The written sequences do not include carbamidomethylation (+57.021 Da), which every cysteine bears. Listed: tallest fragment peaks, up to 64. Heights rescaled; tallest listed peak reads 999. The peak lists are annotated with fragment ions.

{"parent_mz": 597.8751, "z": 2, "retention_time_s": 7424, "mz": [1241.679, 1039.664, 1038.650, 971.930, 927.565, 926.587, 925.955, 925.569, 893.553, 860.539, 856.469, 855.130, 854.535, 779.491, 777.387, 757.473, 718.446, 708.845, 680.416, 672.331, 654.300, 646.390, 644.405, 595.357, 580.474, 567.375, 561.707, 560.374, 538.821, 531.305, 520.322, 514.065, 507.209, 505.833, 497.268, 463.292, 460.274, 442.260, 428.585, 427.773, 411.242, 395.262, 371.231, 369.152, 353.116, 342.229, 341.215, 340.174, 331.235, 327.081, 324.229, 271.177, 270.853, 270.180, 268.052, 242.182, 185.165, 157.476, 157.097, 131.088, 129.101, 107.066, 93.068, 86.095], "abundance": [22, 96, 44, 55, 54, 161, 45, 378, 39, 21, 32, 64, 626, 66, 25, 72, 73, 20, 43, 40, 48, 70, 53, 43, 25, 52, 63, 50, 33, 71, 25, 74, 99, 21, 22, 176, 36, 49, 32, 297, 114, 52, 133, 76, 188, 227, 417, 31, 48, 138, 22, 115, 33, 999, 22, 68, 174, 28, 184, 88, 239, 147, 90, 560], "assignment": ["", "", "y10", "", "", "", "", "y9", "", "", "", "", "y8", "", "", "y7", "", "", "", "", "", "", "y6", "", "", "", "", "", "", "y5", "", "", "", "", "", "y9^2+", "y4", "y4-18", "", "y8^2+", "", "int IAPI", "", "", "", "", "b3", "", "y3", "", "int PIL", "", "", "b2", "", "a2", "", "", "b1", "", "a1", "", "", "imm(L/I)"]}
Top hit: [Carbamyl]-LIAPILAELAK (prob. 80%)

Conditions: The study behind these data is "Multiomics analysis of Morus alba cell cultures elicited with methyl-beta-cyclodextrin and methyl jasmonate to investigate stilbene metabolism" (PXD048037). Sample source (organism): Morus alba. Sample details: material: suspension culture cells; extract: total protein, phenol extraction, tryptic digest; time: 72 h. Enzymatic digestion was performed using trypsin. Acquisition details: instrument 6550 iFunnel Q-TOF LC/MS, fragmentation CID.